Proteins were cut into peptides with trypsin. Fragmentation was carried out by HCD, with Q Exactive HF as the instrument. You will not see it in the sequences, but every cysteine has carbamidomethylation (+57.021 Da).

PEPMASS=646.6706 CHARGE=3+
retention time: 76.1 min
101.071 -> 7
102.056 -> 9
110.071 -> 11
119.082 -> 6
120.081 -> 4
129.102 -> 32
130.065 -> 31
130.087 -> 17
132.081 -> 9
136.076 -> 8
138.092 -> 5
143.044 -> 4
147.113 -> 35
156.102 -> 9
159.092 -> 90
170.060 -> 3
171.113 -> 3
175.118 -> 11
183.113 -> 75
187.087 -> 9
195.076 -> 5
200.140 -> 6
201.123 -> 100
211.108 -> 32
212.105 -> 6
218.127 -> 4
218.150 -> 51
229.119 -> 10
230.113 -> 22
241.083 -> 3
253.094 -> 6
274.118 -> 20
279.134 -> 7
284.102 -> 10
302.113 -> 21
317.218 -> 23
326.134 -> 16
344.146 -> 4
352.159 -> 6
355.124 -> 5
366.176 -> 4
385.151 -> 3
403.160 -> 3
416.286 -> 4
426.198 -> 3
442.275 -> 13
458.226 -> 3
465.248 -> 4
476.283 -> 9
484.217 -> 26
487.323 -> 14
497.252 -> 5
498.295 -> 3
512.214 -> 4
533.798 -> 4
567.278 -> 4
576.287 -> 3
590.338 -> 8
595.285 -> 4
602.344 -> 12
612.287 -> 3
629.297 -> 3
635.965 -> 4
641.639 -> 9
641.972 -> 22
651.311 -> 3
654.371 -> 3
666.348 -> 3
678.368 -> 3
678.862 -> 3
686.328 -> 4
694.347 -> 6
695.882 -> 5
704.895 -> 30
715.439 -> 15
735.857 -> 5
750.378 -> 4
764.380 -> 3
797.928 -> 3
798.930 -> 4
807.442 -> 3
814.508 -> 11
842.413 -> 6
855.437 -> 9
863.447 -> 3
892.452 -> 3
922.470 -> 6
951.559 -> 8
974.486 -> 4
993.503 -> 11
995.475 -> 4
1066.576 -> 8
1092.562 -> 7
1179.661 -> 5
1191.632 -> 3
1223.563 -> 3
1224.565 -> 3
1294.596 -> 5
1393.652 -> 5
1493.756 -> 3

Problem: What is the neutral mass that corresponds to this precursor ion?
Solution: 1936.990 Da, the result of (m/z minus 1.00728) times 3.

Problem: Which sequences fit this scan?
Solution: EVDWTQLDHVIDAVVAK (prob. 99%)

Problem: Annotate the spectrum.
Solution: {"imm. Q": 101.071, "a1": 102.056, "imm. H": 110.071, "y1-H2O": 129.102, "y1-NH3": 130.087, "y1": 147.113, "imm. W": 159.092, "AV internal": 171.113, "y2-H2O": 200.140, "a2": 201.123, "b2-H2O": 211.108, "TQ-H2O internal": 212.105, "y2": 218.150, "b2": 229.119, "TQ internal": 230.113, "DH internal": 253.094, "DW-CO internal": 274.118, "DW internal": 302.113, "y3": 317.218, "b3-H2O": 326.134, "b3": 344.146, "DHV internal": 352.159, "LDH internal": 366.176, "DWT-H2O internal": 385.151, "DWT internal": 403.160, "y4": 416.286, "TQLD internal": 458.226, "LDHV internal": 465.248, "y9++": 476.283, "y5": 487.323, "b4-H2O": 512.214, "y10++": 533.798, "y11++": 590.338, "y6": 602.344, "b10++": 612.287, "y12++": 654.371, "y13-H2O++": 695.882, "y13++": 704.895, "y7": 715.439, "y14++": 797.928, "y8": 814.508, "y15++": 855.437, "y9": 951.559, "y10": 1066.576, "y11": 1179.661, "b10": 1223.563, "b10 isotope": 1224.565}

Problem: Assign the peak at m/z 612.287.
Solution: m/z 612.287, ion b10++, the first 10 residues (EVDWTQLDHV), charge 2+.

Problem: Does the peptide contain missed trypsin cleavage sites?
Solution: No missed cleavages.

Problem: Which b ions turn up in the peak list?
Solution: b2, b3 and b10.

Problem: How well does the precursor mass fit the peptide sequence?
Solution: With a calculated m/z of 646.6704, the error comes to +0.3 ppm.